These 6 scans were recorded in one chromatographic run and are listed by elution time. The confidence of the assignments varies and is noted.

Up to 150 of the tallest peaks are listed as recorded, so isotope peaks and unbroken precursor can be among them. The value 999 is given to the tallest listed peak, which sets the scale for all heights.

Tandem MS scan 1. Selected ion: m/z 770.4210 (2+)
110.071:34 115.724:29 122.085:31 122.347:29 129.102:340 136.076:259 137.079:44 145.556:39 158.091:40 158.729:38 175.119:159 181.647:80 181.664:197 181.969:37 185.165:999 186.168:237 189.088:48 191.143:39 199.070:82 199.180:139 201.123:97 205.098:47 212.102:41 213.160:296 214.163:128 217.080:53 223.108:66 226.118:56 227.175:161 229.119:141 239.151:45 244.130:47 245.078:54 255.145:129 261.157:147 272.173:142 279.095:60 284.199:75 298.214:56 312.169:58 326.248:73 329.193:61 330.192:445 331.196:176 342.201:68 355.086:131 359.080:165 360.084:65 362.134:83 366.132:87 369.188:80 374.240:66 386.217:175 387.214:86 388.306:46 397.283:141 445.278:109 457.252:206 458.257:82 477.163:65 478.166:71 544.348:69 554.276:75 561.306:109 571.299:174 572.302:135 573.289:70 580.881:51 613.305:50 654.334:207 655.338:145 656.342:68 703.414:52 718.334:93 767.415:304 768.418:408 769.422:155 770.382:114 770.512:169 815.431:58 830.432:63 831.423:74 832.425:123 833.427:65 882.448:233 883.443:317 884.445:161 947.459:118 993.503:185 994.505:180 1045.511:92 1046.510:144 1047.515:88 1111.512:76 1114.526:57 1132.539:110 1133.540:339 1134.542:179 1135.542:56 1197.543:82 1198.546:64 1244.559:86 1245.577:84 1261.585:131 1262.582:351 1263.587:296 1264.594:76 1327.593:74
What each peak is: none
Candidate: unassigned
Seems to contain ions of: IVESYDLM[+15.9949]NAGGPR (2+), giving 175.119 = y1, 213.160 = b2, 272.173 = y2, 329.193 = y3, 342.201 = b3, 386.217 = y4, 457.252 = y5, 571.299 = y6, 718.334 = y7

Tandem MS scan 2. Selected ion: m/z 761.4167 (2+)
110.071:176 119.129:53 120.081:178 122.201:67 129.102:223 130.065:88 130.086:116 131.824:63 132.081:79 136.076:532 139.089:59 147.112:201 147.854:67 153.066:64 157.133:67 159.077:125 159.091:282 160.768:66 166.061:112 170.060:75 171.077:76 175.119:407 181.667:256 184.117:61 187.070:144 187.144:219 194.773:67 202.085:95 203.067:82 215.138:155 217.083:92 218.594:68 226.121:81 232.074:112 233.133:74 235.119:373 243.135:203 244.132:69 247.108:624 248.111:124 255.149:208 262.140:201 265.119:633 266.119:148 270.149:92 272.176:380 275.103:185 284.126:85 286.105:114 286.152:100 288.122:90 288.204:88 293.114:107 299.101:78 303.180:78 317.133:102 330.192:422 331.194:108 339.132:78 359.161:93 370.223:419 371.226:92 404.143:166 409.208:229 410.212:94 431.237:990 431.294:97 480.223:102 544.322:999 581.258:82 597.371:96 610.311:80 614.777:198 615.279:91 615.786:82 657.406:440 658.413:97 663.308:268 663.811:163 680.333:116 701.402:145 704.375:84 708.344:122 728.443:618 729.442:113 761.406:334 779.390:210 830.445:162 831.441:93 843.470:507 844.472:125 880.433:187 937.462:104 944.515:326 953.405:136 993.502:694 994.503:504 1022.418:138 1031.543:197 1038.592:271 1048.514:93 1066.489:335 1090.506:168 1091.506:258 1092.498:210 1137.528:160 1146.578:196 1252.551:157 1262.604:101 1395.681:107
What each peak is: none
Candidate: unassigned
Seems to contain ions of: WLAEHAATGEADSTDALIGAQR (3+), giving 175.119 = y1, 303.180 = y2, 431.237 = y4, 544.322 = y5, 657.406 = y6, 708.344 = b6, 728.443 = y7, 843.470 = y8, 880.433 = b8, 944.515 = y9, 1031.543 = y10, 1066.489 = b10, 1137.528 = b11, 1146.578 = y11, 1252.551 = b12

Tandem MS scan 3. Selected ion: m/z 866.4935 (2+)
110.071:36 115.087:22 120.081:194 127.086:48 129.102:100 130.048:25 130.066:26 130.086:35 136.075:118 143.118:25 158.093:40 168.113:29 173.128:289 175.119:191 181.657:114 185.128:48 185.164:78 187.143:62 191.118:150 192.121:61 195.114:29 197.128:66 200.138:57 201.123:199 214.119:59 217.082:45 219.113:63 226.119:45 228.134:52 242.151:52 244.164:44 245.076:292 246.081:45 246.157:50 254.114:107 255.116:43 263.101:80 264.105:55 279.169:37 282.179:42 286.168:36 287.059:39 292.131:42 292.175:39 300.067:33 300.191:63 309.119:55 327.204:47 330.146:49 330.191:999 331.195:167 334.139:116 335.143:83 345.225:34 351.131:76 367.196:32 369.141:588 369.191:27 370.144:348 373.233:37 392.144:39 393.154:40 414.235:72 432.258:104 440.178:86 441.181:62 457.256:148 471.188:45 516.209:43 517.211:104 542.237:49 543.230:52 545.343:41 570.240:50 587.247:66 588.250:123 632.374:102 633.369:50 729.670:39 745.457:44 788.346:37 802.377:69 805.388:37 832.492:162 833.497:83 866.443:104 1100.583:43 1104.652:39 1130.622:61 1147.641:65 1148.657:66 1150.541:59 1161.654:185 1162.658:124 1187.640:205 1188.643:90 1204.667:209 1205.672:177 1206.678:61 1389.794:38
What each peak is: none
Candidate: no confident match

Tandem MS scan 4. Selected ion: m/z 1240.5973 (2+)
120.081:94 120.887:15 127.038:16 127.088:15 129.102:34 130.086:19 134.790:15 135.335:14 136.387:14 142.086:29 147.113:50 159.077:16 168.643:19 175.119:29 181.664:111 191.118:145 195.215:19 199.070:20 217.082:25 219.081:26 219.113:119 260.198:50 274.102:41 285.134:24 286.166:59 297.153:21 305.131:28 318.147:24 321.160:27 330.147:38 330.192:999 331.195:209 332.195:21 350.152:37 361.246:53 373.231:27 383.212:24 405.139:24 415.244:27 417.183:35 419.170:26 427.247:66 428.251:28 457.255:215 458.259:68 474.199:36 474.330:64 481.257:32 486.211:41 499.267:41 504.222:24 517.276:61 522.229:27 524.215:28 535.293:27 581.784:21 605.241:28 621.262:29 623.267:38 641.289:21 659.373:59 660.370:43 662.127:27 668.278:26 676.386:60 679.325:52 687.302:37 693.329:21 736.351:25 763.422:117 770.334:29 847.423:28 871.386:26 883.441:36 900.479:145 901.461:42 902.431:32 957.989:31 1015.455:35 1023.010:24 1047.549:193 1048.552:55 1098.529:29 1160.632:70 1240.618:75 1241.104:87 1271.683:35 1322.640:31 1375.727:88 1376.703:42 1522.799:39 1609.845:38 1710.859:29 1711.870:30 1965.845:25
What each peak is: none
Candidate: unidentified

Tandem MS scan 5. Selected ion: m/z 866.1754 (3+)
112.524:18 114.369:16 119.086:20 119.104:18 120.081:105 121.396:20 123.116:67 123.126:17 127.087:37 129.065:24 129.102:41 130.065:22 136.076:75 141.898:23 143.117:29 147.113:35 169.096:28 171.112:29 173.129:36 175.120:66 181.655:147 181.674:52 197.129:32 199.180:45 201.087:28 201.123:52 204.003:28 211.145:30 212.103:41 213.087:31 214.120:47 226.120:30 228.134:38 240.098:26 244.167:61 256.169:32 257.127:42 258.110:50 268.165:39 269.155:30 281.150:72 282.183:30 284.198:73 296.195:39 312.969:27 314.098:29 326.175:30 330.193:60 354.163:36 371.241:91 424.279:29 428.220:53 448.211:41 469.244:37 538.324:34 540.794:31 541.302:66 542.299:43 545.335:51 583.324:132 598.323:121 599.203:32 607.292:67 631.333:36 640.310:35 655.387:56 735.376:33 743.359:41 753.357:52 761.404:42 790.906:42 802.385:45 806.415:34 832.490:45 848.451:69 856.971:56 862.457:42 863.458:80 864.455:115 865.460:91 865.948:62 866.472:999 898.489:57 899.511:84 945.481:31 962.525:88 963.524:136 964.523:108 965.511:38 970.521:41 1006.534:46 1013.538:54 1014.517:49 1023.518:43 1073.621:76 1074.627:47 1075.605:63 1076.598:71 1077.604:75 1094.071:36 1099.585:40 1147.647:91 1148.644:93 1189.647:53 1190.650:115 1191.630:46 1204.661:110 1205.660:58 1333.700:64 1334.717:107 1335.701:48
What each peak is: none
Candidate: unassigned

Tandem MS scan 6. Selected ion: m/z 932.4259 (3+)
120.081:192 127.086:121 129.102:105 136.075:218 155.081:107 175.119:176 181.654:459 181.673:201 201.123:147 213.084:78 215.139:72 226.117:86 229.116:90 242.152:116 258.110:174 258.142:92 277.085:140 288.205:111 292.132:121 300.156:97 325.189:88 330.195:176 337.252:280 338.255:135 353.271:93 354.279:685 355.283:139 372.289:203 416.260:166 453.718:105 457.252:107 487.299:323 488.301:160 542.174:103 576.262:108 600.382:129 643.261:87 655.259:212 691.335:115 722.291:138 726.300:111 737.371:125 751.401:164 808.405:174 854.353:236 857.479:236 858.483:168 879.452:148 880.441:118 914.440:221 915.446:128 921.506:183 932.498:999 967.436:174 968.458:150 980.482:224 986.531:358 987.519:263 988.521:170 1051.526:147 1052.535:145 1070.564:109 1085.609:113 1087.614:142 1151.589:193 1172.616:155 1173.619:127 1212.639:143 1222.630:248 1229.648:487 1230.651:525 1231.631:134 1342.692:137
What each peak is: none
Candidate: none found

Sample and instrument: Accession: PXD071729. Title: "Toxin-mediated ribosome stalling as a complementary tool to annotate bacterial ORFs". Derived from Mycobacterium tuberculosis H37Rv. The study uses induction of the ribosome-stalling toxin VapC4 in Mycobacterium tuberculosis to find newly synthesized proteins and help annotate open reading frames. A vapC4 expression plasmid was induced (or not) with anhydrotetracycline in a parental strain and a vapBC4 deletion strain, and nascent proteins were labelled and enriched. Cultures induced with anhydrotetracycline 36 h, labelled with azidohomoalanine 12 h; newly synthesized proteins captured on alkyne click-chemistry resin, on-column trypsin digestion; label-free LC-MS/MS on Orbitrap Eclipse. Proteins were subjected to digestion with trypsin. Spectrometer: Orbitrap Eclipse.